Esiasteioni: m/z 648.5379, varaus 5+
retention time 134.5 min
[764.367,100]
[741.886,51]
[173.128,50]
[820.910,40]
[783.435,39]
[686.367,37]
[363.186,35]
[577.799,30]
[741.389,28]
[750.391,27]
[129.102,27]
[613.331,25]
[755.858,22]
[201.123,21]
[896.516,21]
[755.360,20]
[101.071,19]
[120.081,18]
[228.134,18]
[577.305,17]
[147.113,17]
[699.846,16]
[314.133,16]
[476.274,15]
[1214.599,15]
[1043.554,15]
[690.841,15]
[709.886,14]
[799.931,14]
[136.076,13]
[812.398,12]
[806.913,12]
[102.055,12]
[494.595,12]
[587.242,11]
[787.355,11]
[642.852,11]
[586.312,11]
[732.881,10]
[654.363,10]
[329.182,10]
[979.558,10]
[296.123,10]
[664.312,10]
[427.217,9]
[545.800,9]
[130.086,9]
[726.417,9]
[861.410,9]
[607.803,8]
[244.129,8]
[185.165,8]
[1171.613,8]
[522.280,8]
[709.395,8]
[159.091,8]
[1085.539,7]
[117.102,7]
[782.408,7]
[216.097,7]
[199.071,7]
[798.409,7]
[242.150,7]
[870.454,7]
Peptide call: SLDKNNDGKIEPSEIVQSLQM[+15.9949]LGLHISEK
Conf.: 99%
Formula: C138H232N38O49S
Calculated monoisotopic mass: 3237.6551 Da
Error: -0.6 ppm
Bond coverage: 18 of 28
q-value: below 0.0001
Protein's organism: Mus musculus
Measured neutral mass: 3237.653 Da
Residues whose order the peaks leave open: S1-L2, D3-D7, G8-E11, P12-S13, S27-E28
Assignments: 147.113: y(1) +K | 363.186: y(3) +SE | 476.274: y(4) +I | 613.331: y(5) +H | 726.417: y(6) +L | 783.435: y(7) +G | 896.516: y(8) +L | 1043.554: y(9) +M[+15.9949] | 522.280: y(9)^2 | 1171.613: y(10) +Q | 586.312: y(10)^2 | 642.852: y(11)^2 +L | 686.367: y(12)^2 +S | 750.391: y(13)^2 +Q | 799.931: y(14)^2 +V | 201.123: b(2) +SL | 787.355: b(7) | 1214.599: b(11) | 607.803: b(11)^2 | 699.846: b(13)^2 +PS | 764.367: b(14)^2 +E | 820.910: b(15)^2 +I | 129.102: y(1)-H2O | 130.086: y(1)-NH3 | 709.395: y(6)-NH3 | 979.558: y(9)-CH4SO | 577.305: y(10)-H2O^2 | 577.799: y(10)-NH3^2 | 741.389: y(13)-H2O^2 | 741.886: y(13)-NH3^2 | 427.217: b(4)-NH3 | 690.841: b(13)-H2O^2 | 755.360: b(14)-H2O^2 | 755.858: b(14)-NH3^2 | 812.398: b(15)-NH3^2 | 173.128: a(2) | 216.097: int. QS | 228.134: int. VQ | 242.150: int. LQ | 244.129: int. DK | 296.123: int. EPS-H2O | 314.133: int. EPS | 329.182: int. QSL | 101.071: immonium Q | 102.055: immonium E

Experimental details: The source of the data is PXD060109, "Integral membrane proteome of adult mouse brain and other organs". Organism(s): Mus musculus. Sample details: genotype: wild type; material: intestine; extract: integral membrane fraction (carbonate-extracted); time: adult. Cleavage enzyme: trypsin.